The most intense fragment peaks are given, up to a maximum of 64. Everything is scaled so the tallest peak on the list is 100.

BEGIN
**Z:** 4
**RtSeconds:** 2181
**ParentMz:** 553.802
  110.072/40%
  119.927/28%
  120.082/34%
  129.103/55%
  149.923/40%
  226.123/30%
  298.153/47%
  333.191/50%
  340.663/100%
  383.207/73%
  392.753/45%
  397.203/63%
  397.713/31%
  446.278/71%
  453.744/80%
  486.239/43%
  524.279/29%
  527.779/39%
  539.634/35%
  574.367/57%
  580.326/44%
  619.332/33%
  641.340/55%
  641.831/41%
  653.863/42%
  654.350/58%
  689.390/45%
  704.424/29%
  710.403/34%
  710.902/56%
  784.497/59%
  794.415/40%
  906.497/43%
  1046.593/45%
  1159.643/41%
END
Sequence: RAEEHGIIFLDEIDKIASR (prob. 0.99)
PTMs: none | Formula: C97H158N28O31 | Calculated mass: 2211.1648 Da | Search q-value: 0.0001 | Protein match: ATP-dependent protease ATPase subunit HslU (hslU, A0A1M6EY39) | Neutral mass: 2211.179 Da | Order taken from the database: R1-E3, H5-G6, L10-D11, E12-I13, A17-R19
Explained peaks:
110.072: immonium H
120.082: immonium F
333.191: y3+
340.663: b6++
397.203: b7++
446.278: y4+
453.744: b8++
486.239: b4+
574.367: y5+
580.326: y10++
619.332: y16+++
641.340: b11++
653.863: y11++
689.390: y6+
710.403: y12++
710.902: y12++ M+1
906.497: b8+
1159.643: y10+

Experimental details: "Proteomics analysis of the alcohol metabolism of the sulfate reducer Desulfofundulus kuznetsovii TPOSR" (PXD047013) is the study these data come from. The sample analysed here came from Desulfofundulus sp. TPOSR. Conditions of this sample: strain: TPOSR (DSM 110707); genome: GCF_011393055.1; material: cells; treatment: lactate (20 mM) as electron donor; time: mid-exponential phase. Digestion enzyme: trypsin. MS2 spectra: HCD, acquired on Orbitrap Exploris 480.